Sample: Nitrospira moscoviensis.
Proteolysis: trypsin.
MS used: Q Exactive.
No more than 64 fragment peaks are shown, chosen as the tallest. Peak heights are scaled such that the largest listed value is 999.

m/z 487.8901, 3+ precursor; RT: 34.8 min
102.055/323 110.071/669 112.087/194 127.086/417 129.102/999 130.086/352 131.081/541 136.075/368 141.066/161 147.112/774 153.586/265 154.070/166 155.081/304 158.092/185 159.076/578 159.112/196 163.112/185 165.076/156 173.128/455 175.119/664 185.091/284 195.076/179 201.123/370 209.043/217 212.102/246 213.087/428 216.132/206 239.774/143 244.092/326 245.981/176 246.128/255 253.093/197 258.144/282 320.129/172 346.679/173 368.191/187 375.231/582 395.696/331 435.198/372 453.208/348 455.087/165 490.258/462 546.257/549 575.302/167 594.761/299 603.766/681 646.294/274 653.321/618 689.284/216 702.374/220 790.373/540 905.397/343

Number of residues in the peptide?
13 residues long.

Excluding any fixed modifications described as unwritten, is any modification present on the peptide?
No modification to report.

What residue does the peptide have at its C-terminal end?
Arginine, R.

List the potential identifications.
TGPDSVDHYDLSR
Confidence: firm
Competing matches: none in contention

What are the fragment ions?
175.12 = y1+ | 375.23 = y3+ | 490.26 = y4+ | 653.32 = y5+ | 790.37 = y6+ | 395.70 = y6++ | 905.40 = y7+ | 453.21 = y7++ | 546.26 = y9++ | 603.77 = y10++ | 435.20 = y11+++ | 159.08 = b2+ | 158.09 = y1-NH3+ | 594.76 = y10-H2O++ | 141.07 = b2-H2O+ | 131.08 = a2+ | 127.09 = int GP-CO | 155.08 = int GP | 173.13 = int LS-CO | 185.09 = int PD-CO | 201.12 = int LS | 213.09 = int PD | 253.09 = int DH | 110.07 = Imm-H | 112.09 = Imm-R-NH3 | 136.08 = Imm-Y